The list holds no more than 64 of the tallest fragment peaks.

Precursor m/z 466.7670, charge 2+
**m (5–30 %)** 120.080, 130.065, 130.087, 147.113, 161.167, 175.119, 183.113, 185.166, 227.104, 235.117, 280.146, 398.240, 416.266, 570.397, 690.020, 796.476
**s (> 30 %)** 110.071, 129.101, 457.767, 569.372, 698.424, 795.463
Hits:
- HPEALLPR (high, 95%)
Monoisotopic mass: 931.5240 Da; Mass error: -4.8 ppm; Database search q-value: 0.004; Protein match: ADAMTS-like protein 4 (ADAMTSL4, Q6UY14); Residues: 91-98; Species: Homo sapiens; Precursor neutral mass: 931.519 Da; Order not shown by the fragments: A4-P7
Assignments: 175.119 y_1; 569.372 y_5; 698.424 y_6; 795.463 y_7; 398.240 y_7++; 235.117 b_2; 457.767 p-H2O++; 110.071 H immonium

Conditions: Organism of origin: Homo sapiens. Recorded for this sample: material: cord blood plasma. Digested with trypsin. The instrument was Orbitrap Fusion Lumos, and the fragmentation method was HCD.